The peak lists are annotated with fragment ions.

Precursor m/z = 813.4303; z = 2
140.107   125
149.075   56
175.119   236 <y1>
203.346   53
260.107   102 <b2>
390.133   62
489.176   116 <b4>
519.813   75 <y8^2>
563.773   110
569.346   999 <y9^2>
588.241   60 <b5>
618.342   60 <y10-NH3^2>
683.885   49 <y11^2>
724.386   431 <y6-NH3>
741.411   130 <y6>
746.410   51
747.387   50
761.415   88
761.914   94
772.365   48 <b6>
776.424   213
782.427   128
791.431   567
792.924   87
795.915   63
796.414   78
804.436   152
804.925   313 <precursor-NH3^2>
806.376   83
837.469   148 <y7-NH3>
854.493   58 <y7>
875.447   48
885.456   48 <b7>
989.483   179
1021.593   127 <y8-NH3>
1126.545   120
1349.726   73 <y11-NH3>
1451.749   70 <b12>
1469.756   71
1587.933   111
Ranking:
1) MQNDVK(prop)LPQGQRR | 90%
Modifications: propionylation on K6
Error: -0.4 ppm
Bond coverage: 6 of 12
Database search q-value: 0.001
Protein: Mitochondrial dicarboxylate carrier (SLC25A10, Q9UBX3)
Protein positions: 127-139
Protein's organism: Homo sapiens

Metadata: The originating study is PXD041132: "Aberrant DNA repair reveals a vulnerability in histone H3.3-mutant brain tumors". The sample was prepared from Homo sapiens. The sample: strain: U2OS; material: cells (histone gel bands from total extract). Protein cleavage by trypsin. The measurements used Q Exactive HF as the mass spectrometer and HCD for fragmentation.